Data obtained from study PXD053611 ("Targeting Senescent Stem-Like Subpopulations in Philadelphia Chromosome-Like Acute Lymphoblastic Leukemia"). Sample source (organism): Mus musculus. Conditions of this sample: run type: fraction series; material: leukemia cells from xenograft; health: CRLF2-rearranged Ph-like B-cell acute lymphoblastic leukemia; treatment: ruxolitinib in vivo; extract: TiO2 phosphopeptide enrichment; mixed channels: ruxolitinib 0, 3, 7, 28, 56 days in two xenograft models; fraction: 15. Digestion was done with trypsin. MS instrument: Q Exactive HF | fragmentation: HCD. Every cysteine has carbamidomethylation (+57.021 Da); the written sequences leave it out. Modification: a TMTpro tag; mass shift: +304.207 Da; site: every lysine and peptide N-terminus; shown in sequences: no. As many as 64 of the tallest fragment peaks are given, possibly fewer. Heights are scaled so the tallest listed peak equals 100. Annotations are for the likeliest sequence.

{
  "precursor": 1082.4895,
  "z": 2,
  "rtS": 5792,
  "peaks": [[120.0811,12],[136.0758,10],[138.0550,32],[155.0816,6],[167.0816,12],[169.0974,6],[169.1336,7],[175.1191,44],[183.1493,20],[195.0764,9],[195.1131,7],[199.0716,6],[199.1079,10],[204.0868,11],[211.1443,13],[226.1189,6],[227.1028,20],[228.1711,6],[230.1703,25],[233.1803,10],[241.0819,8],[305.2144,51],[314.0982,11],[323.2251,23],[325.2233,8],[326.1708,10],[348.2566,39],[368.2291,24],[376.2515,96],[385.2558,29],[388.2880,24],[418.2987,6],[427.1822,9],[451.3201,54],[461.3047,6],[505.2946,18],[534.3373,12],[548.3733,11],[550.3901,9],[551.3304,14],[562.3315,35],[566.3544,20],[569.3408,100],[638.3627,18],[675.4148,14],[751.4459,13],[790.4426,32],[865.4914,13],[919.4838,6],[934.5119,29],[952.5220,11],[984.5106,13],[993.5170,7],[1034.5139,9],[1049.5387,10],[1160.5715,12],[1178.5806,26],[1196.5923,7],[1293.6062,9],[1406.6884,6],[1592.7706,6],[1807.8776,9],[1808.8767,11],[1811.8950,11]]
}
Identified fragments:
m/z 175.1191: y1+
m/z 385.2558: y3+
m/z 569.3408: y5+
m/z 376.2515: b1+
m/z 562.3315: b2+
m/z 675.4148: b3+
m/z 790.4426: b4+
m/z 919.4838: b5+
m/z 1034.5139: b6+
m/z 368.2291: y3-NH3+
m/z 551.3304: y5-H2O+
m/z 638.3627: y6-H3PO4+
m/z 751.4459: y7-H3PO4+
m/z 865.4914: y8-H3PO4+
m/z 348.2566: a1+
m/z 534.3373: a2+
m/z 183.1493: internal-PL-CO
m/z 211.1443: internal-PL
m/z 305.2144: cleaved tag
First choice: AWLDEDS[Phospho]NLS[Phospho]PSPLR
Certainty: high, 95%
Elemental formula: C82[13C]7H141N21[15N]2O35P2 | Mass error: +1.5 ppm | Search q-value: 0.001 | Protein match: INO80 complex subunit B (Ino80b, Q99PT3) | Position in protein: 138-152 | Protein's organism: Mus musculus | Measured neutral mass: 2162.964 Da